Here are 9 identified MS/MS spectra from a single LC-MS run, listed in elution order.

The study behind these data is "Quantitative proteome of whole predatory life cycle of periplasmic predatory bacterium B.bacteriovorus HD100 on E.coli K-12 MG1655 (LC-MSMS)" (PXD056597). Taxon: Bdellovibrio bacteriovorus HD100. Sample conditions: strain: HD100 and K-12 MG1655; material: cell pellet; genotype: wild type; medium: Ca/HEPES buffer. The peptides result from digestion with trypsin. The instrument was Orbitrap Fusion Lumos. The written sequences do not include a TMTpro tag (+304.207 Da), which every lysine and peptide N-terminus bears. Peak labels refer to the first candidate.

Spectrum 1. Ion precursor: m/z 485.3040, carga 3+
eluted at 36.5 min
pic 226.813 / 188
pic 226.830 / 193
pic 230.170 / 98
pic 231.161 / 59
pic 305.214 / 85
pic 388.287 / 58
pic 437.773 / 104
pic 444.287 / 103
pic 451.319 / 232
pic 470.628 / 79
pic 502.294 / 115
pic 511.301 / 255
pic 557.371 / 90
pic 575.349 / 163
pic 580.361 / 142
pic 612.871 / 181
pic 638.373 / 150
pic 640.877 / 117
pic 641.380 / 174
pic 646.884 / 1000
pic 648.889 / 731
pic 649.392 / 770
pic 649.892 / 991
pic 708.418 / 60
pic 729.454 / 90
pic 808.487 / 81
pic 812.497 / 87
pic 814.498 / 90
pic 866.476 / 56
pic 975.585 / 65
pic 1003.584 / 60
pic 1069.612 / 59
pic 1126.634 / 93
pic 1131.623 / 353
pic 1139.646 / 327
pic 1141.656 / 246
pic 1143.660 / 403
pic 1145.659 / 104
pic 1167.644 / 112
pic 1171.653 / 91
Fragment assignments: y1 +K 451.319; y2 +E 580.361; y3 +Q 708.418; b1++ +R 231.161; b5++ 437.773; b6 +E 1003.584; b6++ 502.294; y6-H2O 975.585; b2-NH3 557.371; b4-NH3 729.454; intact tag 305.214
Top hit: RITAQEK
Match confidence: probable, 90%
Modifications: only the fixed ones
Precursor neutral mass: 1452.890 Da
Stretches of unproven order: I2-A4

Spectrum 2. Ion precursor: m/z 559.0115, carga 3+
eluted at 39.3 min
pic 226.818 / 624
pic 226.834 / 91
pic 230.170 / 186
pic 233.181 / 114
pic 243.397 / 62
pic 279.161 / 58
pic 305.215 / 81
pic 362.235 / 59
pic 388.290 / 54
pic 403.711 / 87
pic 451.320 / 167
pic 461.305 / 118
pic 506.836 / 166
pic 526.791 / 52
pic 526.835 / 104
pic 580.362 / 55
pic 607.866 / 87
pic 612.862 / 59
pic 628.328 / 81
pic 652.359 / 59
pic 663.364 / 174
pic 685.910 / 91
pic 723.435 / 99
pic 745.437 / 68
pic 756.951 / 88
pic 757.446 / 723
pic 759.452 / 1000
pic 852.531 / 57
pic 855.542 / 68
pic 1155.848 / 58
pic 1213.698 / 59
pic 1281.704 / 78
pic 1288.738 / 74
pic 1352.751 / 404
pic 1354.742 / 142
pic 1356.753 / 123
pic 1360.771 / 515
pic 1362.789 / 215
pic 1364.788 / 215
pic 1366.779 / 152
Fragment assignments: y1 +K 451.320; y2 +E 580.362; y3++ +K 506.836; y5++ +SD 607.866; b1 +G 362.235; b2 +V 461.305; b4 +SD 663.364; b6++ +KE 612.862; intact tag 305.215
Top hit: GVSDKEK
Match confidence: probable, 90%
Modifications: only the fixed ones
Precursor neutral mass: 1674.013 Da
Stretches of unproven order: S3-D4

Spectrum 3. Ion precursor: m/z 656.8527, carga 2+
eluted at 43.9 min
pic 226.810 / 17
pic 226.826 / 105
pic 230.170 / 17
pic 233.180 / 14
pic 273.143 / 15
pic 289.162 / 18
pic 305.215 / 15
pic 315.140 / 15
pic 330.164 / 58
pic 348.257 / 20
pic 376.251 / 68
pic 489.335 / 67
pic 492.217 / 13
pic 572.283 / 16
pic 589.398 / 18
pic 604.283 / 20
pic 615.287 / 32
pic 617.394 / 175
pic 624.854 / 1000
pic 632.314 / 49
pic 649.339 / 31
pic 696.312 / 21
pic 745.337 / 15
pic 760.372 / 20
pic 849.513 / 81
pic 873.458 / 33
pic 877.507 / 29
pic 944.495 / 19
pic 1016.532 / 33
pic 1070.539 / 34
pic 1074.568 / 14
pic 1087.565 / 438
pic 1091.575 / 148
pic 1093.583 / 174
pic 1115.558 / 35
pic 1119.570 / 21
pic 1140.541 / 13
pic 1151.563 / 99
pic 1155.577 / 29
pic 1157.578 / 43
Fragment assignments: y3 +GGR 289.162; y6 +PYM[Oxidation] 696.312; b1 +A 376.251; b2 +L 489.335; b3 +Q 617.394; b5 +PY 877.507; y6-CH4SO 632.314; y7-CH4SO 760.372; y8-CH4SO 873.458; a1 348.257; a3 589.398; a5 849.513; prec-CH4SO++ 624.854; intact tag 305.215
Top hit: ALQPYM[Oxidation]GGR
Match confidence: probable, 90%
Modifications: oxidation on M6
Precursor neutral mass: 1311.691 Da
Stretches of unproven order: P4-Y5, G7-R9

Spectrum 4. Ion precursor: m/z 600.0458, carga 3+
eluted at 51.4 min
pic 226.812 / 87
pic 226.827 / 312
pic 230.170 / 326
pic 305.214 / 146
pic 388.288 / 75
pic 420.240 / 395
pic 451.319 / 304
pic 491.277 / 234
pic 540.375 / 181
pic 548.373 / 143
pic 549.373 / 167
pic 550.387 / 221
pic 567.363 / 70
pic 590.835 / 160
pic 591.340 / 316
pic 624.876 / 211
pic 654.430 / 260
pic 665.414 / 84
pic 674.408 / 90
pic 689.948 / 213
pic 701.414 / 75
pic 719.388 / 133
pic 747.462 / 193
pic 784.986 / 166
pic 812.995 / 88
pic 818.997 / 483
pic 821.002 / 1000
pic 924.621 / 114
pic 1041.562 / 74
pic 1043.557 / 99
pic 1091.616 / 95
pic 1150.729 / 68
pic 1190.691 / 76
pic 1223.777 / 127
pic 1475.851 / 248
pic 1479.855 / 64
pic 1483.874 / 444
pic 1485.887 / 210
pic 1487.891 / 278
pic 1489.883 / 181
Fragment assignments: y1 +K 451.319; y2 +V 550.387; y3 +D 665.414; y6++ +PIK 654.430; b2 +GE 491.277; b4 +PI 701.414; b5++ +K 567.363; b6++ +D 624.876; b7++ +V 674.408; intact tag 305.214
Top hit: GEPIKDVK
Match confidence: secure, 99%
Modifications: only the fixed ones
Precursor neutral mass: 1797.116 Da
Stretches of unproven order: G1-E2, P3-I4

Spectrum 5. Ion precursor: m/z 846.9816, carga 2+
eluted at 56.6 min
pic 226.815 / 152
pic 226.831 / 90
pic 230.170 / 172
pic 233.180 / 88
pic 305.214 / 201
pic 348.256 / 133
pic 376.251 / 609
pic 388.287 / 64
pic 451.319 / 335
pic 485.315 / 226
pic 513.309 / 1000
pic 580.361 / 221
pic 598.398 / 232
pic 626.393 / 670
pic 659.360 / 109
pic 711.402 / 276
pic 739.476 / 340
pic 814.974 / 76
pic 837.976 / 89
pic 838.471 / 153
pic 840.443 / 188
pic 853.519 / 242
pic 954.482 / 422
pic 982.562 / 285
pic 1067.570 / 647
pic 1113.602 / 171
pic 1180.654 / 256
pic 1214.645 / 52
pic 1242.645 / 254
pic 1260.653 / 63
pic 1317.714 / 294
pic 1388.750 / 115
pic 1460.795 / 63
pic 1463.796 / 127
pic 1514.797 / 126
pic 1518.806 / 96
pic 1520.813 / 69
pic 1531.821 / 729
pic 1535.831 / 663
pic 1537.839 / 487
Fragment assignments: y1 +K 451.319; y2 +E 580.361; y3 +M 711.402; y4 +E 840.443; y5 +N 954.482; y6 +L 1067.570; y7 +I 1180.654; y8 +H 1317.714; y8++ 659.360; b1 +A 376.251; b2 +H 513.309; b3 +I 626.393; b4 +L 739.476; b5 +N 853.519; b6 +E 982.562; b7 +M 1113.602; b8 +E 1242.645; a1 348.256; a2 485.315; a3 598.398; a8 1214.645; prec-H2O++ 837.976; prec-NH3++ 838.471; intact tag 305.214
Top hit: AHILNEMEK
Match confidence: secure, 99%
Modifications: only the fixed ones
Precursor neutral mass: 1691.949 Da
Stretches of unproven order: none

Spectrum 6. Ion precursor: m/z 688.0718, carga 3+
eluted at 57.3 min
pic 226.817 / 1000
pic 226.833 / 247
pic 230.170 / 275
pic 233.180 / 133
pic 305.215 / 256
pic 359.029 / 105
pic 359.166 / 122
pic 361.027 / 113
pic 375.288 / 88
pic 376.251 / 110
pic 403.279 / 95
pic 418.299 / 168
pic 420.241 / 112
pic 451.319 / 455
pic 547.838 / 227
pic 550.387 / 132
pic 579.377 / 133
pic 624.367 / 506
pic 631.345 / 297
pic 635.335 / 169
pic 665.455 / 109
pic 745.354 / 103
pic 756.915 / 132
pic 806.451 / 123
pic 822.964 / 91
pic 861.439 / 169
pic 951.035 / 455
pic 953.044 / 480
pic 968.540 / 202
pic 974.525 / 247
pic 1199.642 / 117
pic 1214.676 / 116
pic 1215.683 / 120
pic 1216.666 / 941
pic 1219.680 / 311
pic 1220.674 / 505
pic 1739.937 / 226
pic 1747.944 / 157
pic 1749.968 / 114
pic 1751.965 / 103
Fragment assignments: y1 +K 451.319; y2 +V 550.387; y6 968.540; y9++ +EKD 822.964; b1 +I 418.299; b4++ +EKD 547.838; b8++ 756.915; b9++ +V 806.451; intact tag 305.215
Top hit: IEKDTMGEVK
Match confidence: probable, 90%
Modifications: only the fixed ones
Precursor neutral mass: 2061.194 Da
Stretches of unproven order: E2-D4, T5-E8

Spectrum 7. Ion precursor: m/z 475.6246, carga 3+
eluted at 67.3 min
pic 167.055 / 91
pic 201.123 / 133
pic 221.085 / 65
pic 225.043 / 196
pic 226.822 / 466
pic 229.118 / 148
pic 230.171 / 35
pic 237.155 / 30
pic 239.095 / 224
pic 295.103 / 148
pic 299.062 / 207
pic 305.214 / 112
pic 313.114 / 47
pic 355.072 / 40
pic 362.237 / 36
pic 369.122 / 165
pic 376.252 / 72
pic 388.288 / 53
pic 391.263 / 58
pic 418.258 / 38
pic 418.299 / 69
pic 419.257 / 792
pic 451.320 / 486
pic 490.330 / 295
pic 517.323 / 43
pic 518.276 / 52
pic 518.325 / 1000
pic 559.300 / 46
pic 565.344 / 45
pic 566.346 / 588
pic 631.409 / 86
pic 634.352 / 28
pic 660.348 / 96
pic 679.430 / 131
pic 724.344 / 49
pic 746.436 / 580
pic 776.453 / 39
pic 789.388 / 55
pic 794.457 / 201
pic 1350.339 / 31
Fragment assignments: y1 +K 451.320; y2 +D 566.346; y3 +L 679.430; y4 +D 794.457; b1 +N 419.257; b2 +V 518.325; b3 +L 631.409; b4 +D 746.436; y4-H2O 776.453; a1 391.263; a2 490.330; int LD-CO 201.123; int LD 229.118; intact tag 305.214
Top hit: NVLDLDK
Match confidence: secure, 98%
Modifications: only the fixed ones
Precursor neutral mass: 1423.852 Da
Stretches of unproven order: none

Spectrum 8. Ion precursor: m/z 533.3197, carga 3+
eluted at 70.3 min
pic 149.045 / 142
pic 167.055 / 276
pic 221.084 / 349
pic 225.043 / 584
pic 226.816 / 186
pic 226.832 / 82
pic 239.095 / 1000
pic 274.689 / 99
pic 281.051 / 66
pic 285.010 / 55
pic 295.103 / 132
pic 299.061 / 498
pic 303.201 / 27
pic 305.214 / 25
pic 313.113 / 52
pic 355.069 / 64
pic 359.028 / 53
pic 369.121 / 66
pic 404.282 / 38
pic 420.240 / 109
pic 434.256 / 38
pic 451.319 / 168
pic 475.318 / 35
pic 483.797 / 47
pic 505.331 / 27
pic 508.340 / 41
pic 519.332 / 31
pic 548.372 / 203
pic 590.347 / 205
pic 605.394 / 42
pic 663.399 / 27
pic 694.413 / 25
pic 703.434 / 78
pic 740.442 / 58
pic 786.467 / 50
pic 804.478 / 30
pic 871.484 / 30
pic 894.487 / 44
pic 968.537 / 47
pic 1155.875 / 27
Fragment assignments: y1 +K 451.319; y2 +G 508.340; y3 +P 605.394; y3++ 303.201; b3 +FIE 694.413; b5 +AE 894.487; intact tag 305.214
Top hit: FIEAEVPGK
Match confidence: probable, 90%
Modifications: only the fixed ones
Precursor neutral mass: 1596.937 Da
Stretches of unproven order: F1-E3, A4-E5

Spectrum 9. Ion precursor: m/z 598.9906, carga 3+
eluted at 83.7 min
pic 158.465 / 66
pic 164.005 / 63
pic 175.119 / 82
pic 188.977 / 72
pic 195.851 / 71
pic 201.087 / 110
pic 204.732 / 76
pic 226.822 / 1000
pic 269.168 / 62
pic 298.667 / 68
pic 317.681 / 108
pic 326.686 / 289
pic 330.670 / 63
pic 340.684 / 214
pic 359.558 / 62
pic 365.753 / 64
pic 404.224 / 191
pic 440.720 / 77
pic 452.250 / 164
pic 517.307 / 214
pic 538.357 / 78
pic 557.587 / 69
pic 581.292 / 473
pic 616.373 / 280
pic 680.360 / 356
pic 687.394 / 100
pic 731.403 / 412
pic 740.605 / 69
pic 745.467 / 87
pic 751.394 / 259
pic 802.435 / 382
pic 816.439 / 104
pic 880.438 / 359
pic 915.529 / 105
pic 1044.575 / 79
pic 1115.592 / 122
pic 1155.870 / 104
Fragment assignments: y1 +R 175.119; y3 +TQ 404.224; y4 +L 517.307; y5 +V 616.373; y6 +D 731.403; y7 +A 802.435; y8 +L 915.529; y9 +E 1044.575; y10 +A 1115.592; b1 +M[Oxidation] 452.250; b2 +E 581.292; b3 +V 680.360; b4 +A 751.394; b5 +E 880.438; b4-CH4SO 687.394; b5-CH4SO 816.439; int AE 201.087
Top hit: M[Oxidation]EVAELADVLTQR
Match confidence: secure, 99%
Modifications: oxidation on M1
Precursor neutral mass: 1793.950 Da
Stretches of unproven order: T11-Q12